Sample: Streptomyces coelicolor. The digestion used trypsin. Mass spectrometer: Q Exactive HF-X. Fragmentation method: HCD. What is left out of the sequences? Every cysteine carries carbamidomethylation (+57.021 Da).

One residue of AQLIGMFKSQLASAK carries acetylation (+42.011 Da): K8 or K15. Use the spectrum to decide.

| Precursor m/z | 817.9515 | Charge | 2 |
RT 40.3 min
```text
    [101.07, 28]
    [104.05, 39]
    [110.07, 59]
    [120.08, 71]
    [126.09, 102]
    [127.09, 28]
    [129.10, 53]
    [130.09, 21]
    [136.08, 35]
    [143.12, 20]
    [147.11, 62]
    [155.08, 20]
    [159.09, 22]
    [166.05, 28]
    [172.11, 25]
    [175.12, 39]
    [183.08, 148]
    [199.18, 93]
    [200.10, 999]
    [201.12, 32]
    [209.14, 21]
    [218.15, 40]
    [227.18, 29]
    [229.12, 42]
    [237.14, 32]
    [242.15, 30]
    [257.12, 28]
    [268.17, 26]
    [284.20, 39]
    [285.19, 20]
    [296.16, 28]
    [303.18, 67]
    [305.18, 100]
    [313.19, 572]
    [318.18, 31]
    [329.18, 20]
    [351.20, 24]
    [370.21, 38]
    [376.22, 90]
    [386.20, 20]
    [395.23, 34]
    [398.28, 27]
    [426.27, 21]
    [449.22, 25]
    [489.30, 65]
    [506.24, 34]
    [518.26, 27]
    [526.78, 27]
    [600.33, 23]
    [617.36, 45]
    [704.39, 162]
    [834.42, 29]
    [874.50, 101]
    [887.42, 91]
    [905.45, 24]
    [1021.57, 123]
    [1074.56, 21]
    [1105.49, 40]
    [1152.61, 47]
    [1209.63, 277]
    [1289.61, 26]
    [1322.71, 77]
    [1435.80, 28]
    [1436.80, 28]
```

Site assignment: K8 (AQLIGMFK(ac)SQLASAK). There is a fit between y3 at 305.18, y4 at 376.22 and y7 at 704.39 and K8, and none between y3 at 305.18, y4 at 376.22 and y7 at 704.39 and K15.

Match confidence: 0.99
Interpreted peaks:
* 147.11 = y1
* 218.15 = y2
* 305.18 = y3
* 376.22 = y4
* 489.30 = y5
* 617.36 = y6
* 704.39 = y7
* 874.50 = y8
* 1021.57 = y9
* 1152.61 = y10
* 1209.63 = y11
* 1322.71 = y12
* 1435.80 = y13
* 200.10 = b2
* 313.19 = b3
* 426.27 = b4
* 129.10 = y1-H2O
* 130.09 = y1-NH3
* 201.12 = y2-NH3
* 600.33 = y6-NH3
* 183.08 = b2-NH3
* 296.16 = b3-NH3
* 172.11 = a2
* 285.19 = a3
* 398.28 = a4
* 199.18 = internal LI-CO
* 227.18 = internal LI
* 242.15 = internal QL
* 284.20 = internal LIG
* 318.18 = internal FK(ac)
* 329.18 = internal SQL
* 386.20 = internal K(ac)SQ
* 449.22 = internal MFK(ac)
* 506.24 = internal GMFK(ac)
* 101.07 = imm Q
* 104.05 = imm M
* 120.08 = imm F
* 126.09 = imm K(ac)-NH3
* 143.12 = imm K(ac)
* 1436.80 = y13 isotope